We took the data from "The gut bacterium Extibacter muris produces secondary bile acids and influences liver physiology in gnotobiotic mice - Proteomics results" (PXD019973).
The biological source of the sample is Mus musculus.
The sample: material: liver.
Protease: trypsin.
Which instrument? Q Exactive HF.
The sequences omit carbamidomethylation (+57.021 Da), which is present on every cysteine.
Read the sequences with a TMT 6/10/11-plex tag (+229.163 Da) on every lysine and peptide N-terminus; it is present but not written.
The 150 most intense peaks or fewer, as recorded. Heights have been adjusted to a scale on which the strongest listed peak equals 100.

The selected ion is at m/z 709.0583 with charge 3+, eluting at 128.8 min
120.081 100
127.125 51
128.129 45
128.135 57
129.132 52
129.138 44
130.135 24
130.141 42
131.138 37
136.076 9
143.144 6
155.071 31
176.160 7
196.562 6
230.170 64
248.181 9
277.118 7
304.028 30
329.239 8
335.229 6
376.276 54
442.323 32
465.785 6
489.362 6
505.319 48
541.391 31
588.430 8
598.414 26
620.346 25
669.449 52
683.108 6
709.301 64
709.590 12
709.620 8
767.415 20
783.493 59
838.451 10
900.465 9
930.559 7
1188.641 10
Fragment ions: y1 (376.276) | y2 (505.319) | y3 (620.346) | y4 (767.415) | y5 (838.451) | b1 (329.239) | b2 (442.323) | b3 (541.391) | b4 (598.414) | b5 (669.449) | b6 (783.493) | b7 (930.559) | b9 (1188.641) | internal FE (277.118) | immonium F (120.081) | cleaved tag (230.170) | reporter ion (127.125) | reporter ion (128.129) | reporter ion (128.135) | reporter ion (129.132) | reporter ion (129.138) | reporter ion (130.135) | reporter ion (130.141) | reporter ion (131.138)
Leading candidate: VLVGANFEEVAFDEK
Probability correct: 99%
Molecular formula: C92[13C]8H155N19[15N]2O29
Calculated monoisotopic mass: 2124.1509 Da
Intensity explained: 80%
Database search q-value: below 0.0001
Protein: Protein disulfide-isomerase (P4hb, P09103)
Organism: Mus musculus